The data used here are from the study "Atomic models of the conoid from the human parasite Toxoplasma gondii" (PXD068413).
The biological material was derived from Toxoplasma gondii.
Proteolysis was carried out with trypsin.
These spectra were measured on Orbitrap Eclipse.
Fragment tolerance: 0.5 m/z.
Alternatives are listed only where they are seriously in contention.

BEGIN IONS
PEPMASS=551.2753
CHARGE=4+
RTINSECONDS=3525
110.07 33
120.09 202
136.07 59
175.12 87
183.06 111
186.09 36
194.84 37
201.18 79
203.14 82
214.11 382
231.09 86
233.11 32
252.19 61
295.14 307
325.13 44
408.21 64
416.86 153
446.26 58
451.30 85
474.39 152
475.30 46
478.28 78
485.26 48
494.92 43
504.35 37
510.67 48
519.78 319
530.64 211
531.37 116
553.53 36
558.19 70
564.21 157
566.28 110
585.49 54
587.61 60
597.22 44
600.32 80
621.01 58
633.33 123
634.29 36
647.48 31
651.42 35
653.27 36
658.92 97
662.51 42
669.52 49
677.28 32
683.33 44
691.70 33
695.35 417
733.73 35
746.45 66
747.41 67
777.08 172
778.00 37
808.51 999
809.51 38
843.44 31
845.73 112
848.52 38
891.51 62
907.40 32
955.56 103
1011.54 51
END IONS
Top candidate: EVNAVHSEYIIDLTDDGRR [0.99]
Mods: none
Chemical formula: C93H148N28O34
Protein's organism: Toxoplasma gondii
Residues whose order the peaks leave open: E1-V2, N3-V5, S7-Y9, L13-R18
Interpreted peaks: 110.07 -> imm. H, 136.07 -> imm. Y, 175.12 -> y(1), 201.18 -> a(2), 325.13 -> b(3)-H2O, 416.86 -> y(7)++, 474.39 -> y(8)++, 530.64 -> y(9)++, 564.21 -> y(14)+++, 587.61 -> y(10)++, 600.32 -> y(5)-H2O, 633.33 -> b(6)-NH3, 634.29 -> b(6)-NH3 isotope, 658.92 -> y(17)+++, 777.08 -> y(13)++, 845.73 -> y(14)++